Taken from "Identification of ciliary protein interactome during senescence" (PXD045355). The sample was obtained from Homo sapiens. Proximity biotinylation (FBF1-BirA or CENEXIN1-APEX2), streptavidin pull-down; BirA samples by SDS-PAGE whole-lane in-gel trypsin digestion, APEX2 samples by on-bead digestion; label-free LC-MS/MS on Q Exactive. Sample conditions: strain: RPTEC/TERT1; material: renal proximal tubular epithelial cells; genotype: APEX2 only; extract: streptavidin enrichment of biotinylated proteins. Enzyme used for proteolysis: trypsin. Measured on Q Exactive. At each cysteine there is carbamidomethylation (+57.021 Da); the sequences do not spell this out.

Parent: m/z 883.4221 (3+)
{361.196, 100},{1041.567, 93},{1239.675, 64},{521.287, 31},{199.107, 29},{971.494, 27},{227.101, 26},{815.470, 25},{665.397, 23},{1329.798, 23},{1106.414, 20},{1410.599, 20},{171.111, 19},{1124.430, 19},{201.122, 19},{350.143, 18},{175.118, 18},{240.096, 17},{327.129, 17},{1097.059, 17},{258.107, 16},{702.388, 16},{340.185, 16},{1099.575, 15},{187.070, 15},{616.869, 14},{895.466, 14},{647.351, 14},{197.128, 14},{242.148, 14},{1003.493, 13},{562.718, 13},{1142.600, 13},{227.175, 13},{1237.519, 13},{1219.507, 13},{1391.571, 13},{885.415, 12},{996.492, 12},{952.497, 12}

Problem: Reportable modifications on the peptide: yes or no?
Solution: Negative.

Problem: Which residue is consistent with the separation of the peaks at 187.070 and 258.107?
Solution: For a gap of 71.037, the match is alanine (A), with residue mass 71.037.

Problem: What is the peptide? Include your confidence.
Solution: EGACEDPHDLLATPTPELLLDWR, 90%

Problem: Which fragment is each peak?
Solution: y2 361.196, y8 1041.567, y10 1239.675, y8^2 521.287, internal TP 199.107, internal PE 227.101, y6 815.470, b10-18 1106.414, internal TP-28 171.111, b10 1124.430, internal DPH 350.143, y1 175.118, b3-18 240.096, b3 258.107, y5 702.388, internal PEL 340.185, b2 187.070, internal PHDLLA 647.351, b10^2 562.718, y9 1142.600, internal LL 227.175, b11 1237.519, b11-18 1219.507, b13-18 1391.571

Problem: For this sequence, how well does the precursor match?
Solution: From the calculated m/z, 883.4269, an error of -5.4 ppm follows.

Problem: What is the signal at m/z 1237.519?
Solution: That's b11 at m/z 1237.519, in other words the first 11 residues (EGACEDPHDLL), charge 1+.